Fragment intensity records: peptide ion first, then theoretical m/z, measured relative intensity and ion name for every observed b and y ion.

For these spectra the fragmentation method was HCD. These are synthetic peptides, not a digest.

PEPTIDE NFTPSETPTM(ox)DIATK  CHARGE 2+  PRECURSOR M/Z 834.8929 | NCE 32
147.113 7 y1
248.160 10 y2
262.119 99 b2
319.198 14 y3
363.166 47 b3
432.282 13 y4
446.726 10 y8++
497.250 4 y9++
547.309 7 y5
653.813 36 y12++
694.344 6 y6
704.337 12 y13++
777.341 2 b7
795.392 4 y7
892.444 73 y8
993.492 28 y9
1122.535 14 y10
1209.567 21 y11
1306.620 100 y12
1407.667 8 y13

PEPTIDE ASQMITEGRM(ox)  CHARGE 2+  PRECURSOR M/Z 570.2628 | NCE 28
159.076 11 b2
166.053 51 y1
287.135 29 b3
305.137 3 y5++
379.176 23 y3
418.175 29 b4
491.228 9 y8++
508.218 26 y4
531.260 11 b5
609.266 100 y5
632.307 3 b6
722.350 66 y6
853.391 54 y7
974.472 6 b9
981.449 6 y8

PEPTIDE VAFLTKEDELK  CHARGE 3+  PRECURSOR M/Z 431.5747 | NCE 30
147.113 34 y1
171.113 39 b2
260.197 44 y2
318.181 5 b3
381.206 11 y6++
389.239 11 y3
431.265 2 b4
431.729 32 y7++
488.271 47 y8++
504.266 16 y4
561.806 68 y9++
597.324 63 y10++
633.309 39 y5
761.404 41 y6
862.452 100 y7
975.536 39 y8

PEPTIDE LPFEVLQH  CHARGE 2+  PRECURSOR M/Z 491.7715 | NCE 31
156.077 61 y1
211.144 16 b2
284.135 15 y2
358.213 3 b3
386.703 2 y6++
397.219 19 y3
435.229 100 y7++
487.255 7 b4
496.288 21 y4
586.324 11 b5
625.330 40 y5
699.408 3 b6
772.399 54 y6
869.452 16 y7

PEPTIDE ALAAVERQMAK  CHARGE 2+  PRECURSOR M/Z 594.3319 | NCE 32
147.113 47 y1
185.128 99 b2
218.150 31 y2
256.166 67 b3
327.203 26 b4
349.190 8 y3
381.700 1 y6++
420.240 8 b8++
426.271 5 b5
431.234 12 y7++
466.753 32 y8++
477.249 4 y4
485.761 2 b9++
502.271 100 y9++
521.279 2 b10++
555.314 2 b6
558.813 37 y10++
633.350 21 y5
711.415 8 b7
762.393 45 y6
839.473 18 b8
861.461 50 y7
932.498 60 y8
970.514 23 b9
1003.535 100 y9
1041.551 31 b10
1116.619 2 y10

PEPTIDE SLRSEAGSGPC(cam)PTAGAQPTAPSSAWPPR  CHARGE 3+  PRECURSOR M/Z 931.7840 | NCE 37
175.119 7 y1
201.123 2 b2
222.632 2 b4++
272.172 3 y2
357.224 6 b3
369.224 34 y3
449.233 5 y8++
471.736 2 b10++
551.751 3 b11++
555.304 9 y4
573.299 7 b5
626.341 5 y5
644.336 6 b6
686.320 2 b14++
701.358 9 b7
713.373 6 y6
788.390 12 b8
800.405 8 y7
845.411 27 b9
846.429 7 y17++
897.458 57 y8
942.464 5 b10
968.495 13 y9
1069.542 14 y10
1075.508 13 y22++
1084.505 2 b23++
1102.495 31 b11
1166.595 100 y11
1294.654 7 y12
1300.595 4 b13
1365.691 4 y13
1422.712 10 y14
1428.654 4 b15
1493.750 3 y15
1499.691 5 b16
1627.749 4 b17
1691.850 3 y17

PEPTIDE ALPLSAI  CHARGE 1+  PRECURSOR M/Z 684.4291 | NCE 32
132.102 5 y1
185.128 7 b2
203.139 3 y2
282.181 33 b3
290.171 15 y3
395.265 8 b4
403.255 6 y4
482.297 22 b5
500.308 100 y5
553.334 4 b6